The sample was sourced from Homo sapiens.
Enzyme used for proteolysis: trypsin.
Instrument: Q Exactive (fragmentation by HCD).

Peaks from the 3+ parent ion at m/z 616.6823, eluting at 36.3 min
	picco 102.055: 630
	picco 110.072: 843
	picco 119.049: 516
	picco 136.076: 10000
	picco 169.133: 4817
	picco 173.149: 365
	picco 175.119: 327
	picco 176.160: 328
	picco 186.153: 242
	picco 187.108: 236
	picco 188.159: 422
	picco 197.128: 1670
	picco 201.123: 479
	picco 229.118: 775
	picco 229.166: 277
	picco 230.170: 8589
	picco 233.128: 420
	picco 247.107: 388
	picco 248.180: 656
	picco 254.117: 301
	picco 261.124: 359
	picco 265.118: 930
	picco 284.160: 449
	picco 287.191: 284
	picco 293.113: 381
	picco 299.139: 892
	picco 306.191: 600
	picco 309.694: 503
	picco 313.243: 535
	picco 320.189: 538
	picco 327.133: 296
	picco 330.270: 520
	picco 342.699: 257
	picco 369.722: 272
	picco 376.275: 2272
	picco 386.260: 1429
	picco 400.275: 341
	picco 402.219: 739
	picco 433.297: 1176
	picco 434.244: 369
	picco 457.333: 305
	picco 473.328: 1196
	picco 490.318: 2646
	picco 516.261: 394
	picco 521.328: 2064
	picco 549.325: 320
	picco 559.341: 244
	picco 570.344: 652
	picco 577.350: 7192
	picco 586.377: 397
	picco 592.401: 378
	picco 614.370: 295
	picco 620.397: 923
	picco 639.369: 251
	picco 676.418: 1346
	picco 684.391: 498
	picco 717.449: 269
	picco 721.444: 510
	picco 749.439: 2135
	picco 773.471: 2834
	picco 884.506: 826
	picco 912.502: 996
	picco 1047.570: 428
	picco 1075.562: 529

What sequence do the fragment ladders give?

With m/z 616.6823 and charge 3+, the precursor has a neutral mass of 1847.025 Da.

y-ion ladder, read starting at the C-terminus, from H2O plus a proton (19.018):
y1 376.275: +357.257 = K(+229.16)
y2 433.297: +57.022 = G
y3 490.318: +57.021 = G
y4 577.350: +87.032 = S
y5 676.418: +99.068 = V
y6 773.471: +97.053 = P
From the end of the y ladder to the whole peptide (MH+): 1074.56 = a gap of unknown composition

Beginning at a proton (1.007), read the b ions from the N-terminus:
b2 521.328: +520.321 = a gap consistent with K(+229.16) + Y
b3 620.397: +99.069 = V
b4 749.439: +129.042 = E
b5 912.502: +163.063 = Y
b6 1075.562: +163.060 = Y

From these steps alone: <gap 520.321>VEYYPVSGGK[+229.1629].

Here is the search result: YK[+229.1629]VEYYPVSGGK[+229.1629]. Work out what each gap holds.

520.321: YK[+229.1629], 520.321 by calculation
Whole peptide: calculated 1847.023 Da, measured 1847.025.

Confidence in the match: secure, 99%
Ions assigned: 102.055 = E immonium | 136.076 = Y immonium | 169.133 = int(PV-CO) | 187.108 = int(VS) | 197.128 = int(PV) | 201.123 = int(VE-CO) | 229.118 = int(VE) | 230.170 = cleaved tag | 233.128 = int(YP-CO) | 261.124 = int(YP) | 265.118 = int(EY-CO) | 284.160 = int(PVS) | 293.113 = int(EY) | 299.139 = int(YY-CO) | 327.133 = int(YY) | 376.275 = y1 | 433.297 = y2 | 457.333 = int(K[+229.1629]V) | 490.318 = y3 | 521.328 = b2 | 559.341 = y4-H2O | 577.350 = y4 | 586.377 = int(K[+229.1629]VE) | 592.401 = a3 | 620.397 = b3 | 676.418 = y5 | 721.444 = a4 | 749.439 = b4 | 773.471 = y6 | 884.506 = a5 | 912.502 = b5 | 1047.570 = a6 | 1075.562 = b6